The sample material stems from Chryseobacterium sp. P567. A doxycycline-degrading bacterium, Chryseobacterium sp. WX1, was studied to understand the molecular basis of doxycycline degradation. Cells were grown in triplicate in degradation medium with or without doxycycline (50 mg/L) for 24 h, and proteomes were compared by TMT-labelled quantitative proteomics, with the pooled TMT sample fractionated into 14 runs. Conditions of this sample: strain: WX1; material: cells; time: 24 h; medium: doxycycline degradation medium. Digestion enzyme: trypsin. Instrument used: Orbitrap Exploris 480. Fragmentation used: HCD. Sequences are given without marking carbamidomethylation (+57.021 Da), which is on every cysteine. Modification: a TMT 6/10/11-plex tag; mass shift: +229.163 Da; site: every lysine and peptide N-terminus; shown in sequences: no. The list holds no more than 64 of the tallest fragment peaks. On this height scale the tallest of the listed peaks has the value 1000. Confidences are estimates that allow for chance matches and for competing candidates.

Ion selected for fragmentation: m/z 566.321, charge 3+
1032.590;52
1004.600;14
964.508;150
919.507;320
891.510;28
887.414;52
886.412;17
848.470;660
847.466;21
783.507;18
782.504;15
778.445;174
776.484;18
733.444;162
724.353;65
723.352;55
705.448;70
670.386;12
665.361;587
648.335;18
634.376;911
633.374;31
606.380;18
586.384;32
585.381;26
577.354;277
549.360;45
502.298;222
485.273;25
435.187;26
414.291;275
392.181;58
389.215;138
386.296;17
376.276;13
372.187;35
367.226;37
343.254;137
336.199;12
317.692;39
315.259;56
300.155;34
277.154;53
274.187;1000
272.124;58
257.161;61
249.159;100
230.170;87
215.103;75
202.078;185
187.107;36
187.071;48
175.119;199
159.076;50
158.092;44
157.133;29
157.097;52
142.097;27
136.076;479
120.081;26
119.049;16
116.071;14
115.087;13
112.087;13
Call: IAYGVDALYLDVR
ID confidence: almost certain
Monoisotopic mass: 1695.9399 Da
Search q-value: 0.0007
Annotated peaks: 274.187 is y2; 634.376 is b4; 848.470 is b6; 665.361 is y5; 136.076 is imm(Y); 919.507 is b7; 577.354 is b3; 414.291 is b2; 502.298 is y4; 175.119 is y1; 778.445 is y6; 733.444 is b5; 964.508 is y8; 389.215 is y3; 343.254 is b1; 249.159 is int LY-CO; 230.170 is tag ion; 215.103 is int VD; 705.448 is a5; 257.161 is y2-NH3; 272.124 is int GVD; 392.181 is int YLD; 315.259 is a1; 277.154 is int LY; 157.097 is int GV; 1032.590 is b8; 159.076 is int DA-CO; 187.071 is int DA; 549.360 is a3; 158.092 is y1-NH3; 187.107 is int VD-CO; 372.187 is y3-NH3; 300.155 is int DAL; 891.510 is a7; 435.187 is int YGVD; 485.273 is y4-NH3; 648.335 is y5-NH3; 606.380 is a4; 386.296 is a2; 1004.600 is a8; 112.087 is imm(R-NH3)